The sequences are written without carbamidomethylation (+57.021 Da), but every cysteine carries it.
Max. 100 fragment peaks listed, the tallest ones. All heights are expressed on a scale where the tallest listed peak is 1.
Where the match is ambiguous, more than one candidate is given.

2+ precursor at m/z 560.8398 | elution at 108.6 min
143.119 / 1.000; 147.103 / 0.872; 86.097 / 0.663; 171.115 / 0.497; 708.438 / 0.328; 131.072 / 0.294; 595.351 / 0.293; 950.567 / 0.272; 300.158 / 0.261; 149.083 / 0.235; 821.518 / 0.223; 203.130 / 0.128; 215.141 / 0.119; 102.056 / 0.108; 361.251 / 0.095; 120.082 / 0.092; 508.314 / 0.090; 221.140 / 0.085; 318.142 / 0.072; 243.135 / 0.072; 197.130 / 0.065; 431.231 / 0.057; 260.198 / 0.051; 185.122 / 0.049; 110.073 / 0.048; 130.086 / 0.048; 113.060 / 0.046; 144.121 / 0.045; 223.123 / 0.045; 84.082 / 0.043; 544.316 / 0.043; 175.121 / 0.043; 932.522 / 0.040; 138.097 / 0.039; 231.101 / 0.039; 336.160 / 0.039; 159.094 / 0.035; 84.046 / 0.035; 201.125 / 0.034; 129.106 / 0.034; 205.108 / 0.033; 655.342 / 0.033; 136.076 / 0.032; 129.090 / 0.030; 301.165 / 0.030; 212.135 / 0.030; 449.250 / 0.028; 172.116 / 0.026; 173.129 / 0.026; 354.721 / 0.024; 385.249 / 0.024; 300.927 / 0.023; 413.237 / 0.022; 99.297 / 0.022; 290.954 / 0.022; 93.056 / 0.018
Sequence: GIEILSFTIK, very strong
Mods: none
Elemental formula: C53H89N11O15
Monoisotopic mass: 1119.6540 Da
Mass error: +9.9 ppm
Intensity explained: 65%
Cleavages seen: 7 of 9
Protein: Flotillin-2 (FLOT2, Q14254)
Position in protein: 146-155
Specificity: one end was not made by the enzyme
Labelled peaks:
84.046 → Imm-E-H2O
84.082 → Imm-K-NH3
86.097 → Imm-L/I
102.056 → Imm-E
120.082 → Imm-F
130.086 → y1-NH3
143.119 → a2
144.121 → a2 isotope
171.115 → b2
172.116 → b2 isotope
173.129 → LS-CO internal
197.130 → TI-H2O internal
201.125 → LS internal
215.141 → TI internal
243.135 → IE internal
260.198 → y2
300.158 → b3
336.160 → SFT internal
354.721 → y6++
361.251 → y3
385.249 → a4
413.237 → b4
508.314 → y4
595.351 → y5
708.438 → y6
821.518 → y7
950.567 → y8

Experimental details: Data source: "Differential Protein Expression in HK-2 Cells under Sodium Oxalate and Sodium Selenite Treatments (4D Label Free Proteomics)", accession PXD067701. Sampled organism(s): Homo sapiens. The digest was prepared with trypsin. Tandem mass spectra were obtained on Q Exactive by means of HCD fragmentation.